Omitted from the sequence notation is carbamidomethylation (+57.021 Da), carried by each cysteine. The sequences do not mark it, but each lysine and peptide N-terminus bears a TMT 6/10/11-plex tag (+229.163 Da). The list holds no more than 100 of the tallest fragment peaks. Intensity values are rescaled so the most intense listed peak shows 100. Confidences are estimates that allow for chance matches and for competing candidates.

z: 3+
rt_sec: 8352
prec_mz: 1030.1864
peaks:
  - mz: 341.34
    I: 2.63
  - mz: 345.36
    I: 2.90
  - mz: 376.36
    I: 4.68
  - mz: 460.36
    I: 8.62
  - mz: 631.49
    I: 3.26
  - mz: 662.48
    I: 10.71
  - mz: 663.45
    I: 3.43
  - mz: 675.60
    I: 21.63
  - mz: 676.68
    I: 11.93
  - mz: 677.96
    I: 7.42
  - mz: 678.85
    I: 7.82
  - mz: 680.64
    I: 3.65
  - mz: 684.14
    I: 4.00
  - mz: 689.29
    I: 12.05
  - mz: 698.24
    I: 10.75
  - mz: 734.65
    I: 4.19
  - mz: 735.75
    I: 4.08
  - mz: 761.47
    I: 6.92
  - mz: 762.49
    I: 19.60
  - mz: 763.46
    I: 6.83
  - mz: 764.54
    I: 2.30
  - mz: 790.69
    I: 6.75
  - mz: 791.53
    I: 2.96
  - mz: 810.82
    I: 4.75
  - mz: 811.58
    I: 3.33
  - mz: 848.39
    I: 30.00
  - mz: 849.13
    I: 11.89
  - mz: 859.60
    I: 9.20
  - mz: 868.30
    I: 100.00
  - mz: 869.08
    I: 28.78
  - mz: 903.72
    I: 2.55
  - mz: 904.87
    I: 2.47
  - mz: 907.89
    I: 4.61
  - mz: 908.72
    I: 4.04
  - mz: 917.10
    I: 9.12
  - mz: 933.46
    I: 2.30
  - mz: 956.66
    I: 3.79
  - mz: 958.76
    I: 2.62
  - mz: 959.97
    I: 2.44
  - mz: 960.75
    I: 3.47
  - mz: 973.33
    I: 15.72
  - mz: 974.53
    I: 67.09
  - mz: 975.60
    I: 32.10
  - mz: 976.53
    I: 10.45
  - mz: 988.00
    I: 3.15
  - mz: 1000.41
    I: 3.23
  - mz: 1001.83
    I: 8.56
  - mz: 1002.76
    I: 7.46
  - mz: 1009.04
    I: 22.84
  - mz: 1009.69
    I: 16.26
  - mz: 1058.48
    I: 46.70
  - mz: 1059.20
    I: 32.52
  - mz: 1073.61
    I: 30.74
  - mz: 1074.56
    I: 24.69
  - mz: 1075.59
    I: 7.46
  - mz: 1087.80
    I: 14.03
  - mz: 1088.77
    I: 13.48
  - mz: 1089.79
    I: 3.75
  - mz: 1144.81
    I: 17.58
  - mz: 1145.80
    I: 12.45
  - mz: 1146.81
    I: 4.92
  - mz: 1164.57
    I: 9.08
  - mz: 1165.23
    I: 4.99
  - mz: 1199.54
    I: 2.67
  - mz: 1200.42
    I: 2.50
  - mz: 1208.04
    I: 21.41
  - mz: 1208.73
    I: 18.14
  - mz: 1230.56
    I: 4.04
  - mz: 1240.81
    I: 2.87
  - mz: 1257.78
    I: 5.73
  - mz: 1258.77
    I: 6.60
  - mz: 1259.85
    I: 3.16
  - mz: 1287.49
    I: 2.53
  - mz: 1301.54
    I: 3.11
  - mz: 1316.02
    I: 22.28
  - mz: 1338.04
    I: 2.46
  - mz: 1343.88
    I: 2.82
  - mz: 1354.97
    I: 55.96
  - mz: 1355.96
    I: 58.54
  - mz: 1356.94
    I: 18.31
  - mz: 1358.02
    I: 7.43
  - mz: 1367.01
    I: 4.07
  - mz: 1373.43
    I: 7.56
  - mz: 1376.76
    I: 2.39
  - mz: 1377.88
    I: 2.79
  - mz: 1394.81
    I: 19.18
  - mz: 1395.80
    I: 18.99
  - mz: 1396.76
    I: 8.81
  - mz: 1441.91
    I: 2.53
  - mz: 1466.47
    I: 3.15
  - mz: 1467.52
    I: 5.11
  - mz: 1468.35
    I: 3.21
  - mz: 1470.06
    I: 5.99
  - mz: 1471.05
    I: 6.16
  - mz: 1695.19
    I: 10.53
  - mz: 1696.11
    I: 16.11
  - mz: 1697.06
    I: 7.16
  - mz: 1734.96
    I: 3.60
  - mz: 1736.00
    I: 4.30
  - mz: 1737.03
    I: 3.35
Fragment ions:
376.36	y1 +K
675.60	y3 +WL
903.72	y5 +LD
1087.80	y7 +PS
1144.81	y8 +G
1354.97	y10 +PL
1470.06	y11 +D
1695.19	y13 +PQ
848.39	y13 2+
1009.04	y16 2+ +PSH
1058.48	y17 2+ +V
1164.57	y19 2+ +PD
345.36	b1 +D
460.36	b2 +D
631.49	b4 +GN
762.49	b5 +M
859.60	b6 +P
974.53	b7 +D
1073.61	b8 +V
1394.81	b11 +PSH
698.24	b11 2+
1734.96	b14 +PQD
868.30	b14 2+
973.33	b16 2+ +PL
1001.83	b17 2+ +G
1208.04	b21 2+
1376.76	b11-H2O
676.68	y3 isotope
763.46	b5 isotope
975.60	b7 isotope
1074.56	b8 isotope
1145.80	y8 isotope
1355.96	y10 isotope
1395.80	b11 isotope
1471.05	y11 isotope
1736.00	b14 isotope
Match: DDGNMPDVPSHPQDPLGPSLDWLK 0.99
Molecular formula: C131[13C]8H212N32[15N]2O43S
Precursor error: -0.1 ppm
Explained intensity: 63%
Bond coverage: 15 of 23
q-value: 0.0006
Source protein: NADH dehydrogenase [ubiquinone] 1 alpha subcomplex subunit 3 (Ndufa3, Q9CQ91)
Species: Mus musculus

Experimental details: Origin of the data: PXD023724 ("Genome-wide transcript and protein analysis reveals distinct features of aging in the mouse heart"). Taxonomy: Mus musculus. Recorded for this sample: strain: Diversity Outbred; material: heart; mixed in run: 10 mice of ages 6, 12 and 18 months, both sexes. The peptides come from proteins digested with trypsin. Mass spectrometer: Orbitrap Fusion. Fragmentation method: CID. Fragment tolerance: 0.5 m/z.